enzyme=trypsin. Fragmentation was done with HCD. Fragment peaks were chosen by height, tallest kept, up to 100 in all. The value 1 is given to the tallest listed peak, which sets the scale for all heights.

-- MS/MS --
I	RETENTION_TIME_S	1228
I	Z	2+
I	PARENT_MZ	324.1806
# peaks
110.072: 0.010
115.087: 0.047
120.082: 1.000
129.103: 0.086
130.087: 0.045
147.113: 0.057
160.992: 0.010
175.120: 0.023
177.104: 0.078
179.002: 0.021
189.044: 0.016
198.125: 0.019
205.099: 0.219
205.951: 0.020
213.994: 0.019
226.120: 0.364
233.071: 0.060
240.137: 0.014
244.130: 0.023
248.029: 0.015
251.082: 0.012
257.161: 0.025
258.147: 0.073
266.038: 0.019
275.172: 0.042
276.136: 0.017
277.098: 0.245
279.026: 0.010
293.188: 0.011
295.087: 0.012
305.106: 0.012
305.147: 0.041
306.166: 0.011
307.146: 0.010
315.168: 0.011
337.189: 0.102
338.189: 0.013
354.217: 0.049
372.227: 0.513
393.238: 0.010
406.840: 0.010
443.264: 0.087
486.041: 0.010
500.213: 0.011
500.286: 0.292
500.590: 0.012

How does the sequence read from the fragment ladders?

At charge 2+, a precursor m/z of 324.1806 gives a neutral mass of 646.347 Da.

y ions, from the C-terminus, starting at water plus a proton (19.018):
y1 147.113: +128.095 = K
y2 275.172: +128.059 = Q
y3 372.227: +97.055 = P
y4 443.264: +71.037 = A
y5 500.286: +57.022 = G
Spacing between the final y ion and MH+: 147.07 = F

b ions, from the N-terminus, starting at a proton (1.007):
b2 205.099: +204.092 = a gap (could be F + G, in either order)
b3 276.136: +71.037 = A
Last b ion to whole peptide (MH+, less water): 353.21 = an unread stretch

FGAPQK is the matched peptide, and its calculated mass is 646.344 Da.

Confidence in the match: 98%
Peak annotations: 147.11 (y1+) | 275.17 (y2+) | 372.23 (y3+) | 443.26 (y4+) | 500.29 (y5+) | 205.10 (b2+) | 276.14 (b3+) | 129.10 (y1-H2O+) | 130.09 (y1-NH3+) | 257.16 (y2-H2O+) | 258.15 (y2-NH3+) | 354.22 (y3-H2O+) | 177.10 (a2+) | 198.13 (internal PQ-CO) | 226.12 (internal PQ) | 120.08 (imm(F))